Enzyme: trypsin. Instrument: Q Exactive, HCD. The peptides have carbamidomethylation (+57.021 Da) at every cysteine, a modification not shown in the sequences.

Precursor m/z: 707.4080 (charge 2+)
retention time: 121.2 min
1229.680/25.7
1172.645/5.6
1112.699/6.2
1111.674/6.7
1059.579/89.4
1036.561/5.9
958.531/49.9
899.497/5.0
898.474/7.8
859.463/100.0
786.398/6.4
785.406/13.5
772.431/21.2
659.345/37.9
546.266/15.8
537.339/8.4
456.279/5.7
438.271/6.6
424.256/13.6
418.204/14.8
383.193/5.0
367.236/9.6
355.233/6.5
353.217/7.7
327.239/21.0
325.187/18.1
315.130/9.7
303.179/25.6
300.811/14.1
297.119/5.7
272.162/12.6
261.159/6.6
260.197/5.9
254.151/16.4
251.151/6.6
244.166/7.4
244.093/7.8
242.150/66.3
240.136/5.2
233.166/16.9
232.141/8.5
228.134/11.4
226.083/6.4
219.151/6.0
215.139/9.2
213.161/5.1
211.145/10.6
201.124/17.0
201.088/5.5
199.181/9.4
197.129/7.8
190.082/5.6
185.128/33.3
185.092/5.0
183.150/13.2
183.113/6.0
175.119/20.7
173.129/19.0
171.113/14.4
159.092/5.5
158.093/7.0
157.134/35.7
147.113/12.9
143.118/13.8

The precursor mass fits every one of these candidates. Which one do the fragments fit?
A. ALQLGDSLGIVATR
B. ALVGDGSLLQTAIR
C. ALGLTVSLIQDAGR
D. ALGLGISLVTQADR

Option C, ALGLTVSLIQDAGR.

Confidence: 99%
Assigned peaks: 175.119 y1 +R, 232.141 y2 +G, 303.179 y3 +A, 418.204 y4 +D, 546.266 y5 +Q, 659.345 y6 +I, 772.431 y7 +L, 859.463 y8 +S, 958.531 y9 +V, 1059.579 y10 +T, 1229.680 y12 +GL, 185.128 b2 +AL, 242.150 b3 +G, 355.233 b4 +L, 456.279 b5 +T, 158.093 y1-NH3, 438.271 b5-H2O, 537.339 b6-H2O, 157.134 a2, 327.239 a4, 143.118 int LG-CO, 171.113 int LG, 173.129 int TV-CO, 183.113 int TV-H2O, 197.129 int LT-H2O, 201.124 int TV, 215.139 int LT, 244.093 int QD, 254.151 int GLT-H2O, 272.162 int GLT, 315.130 int QDA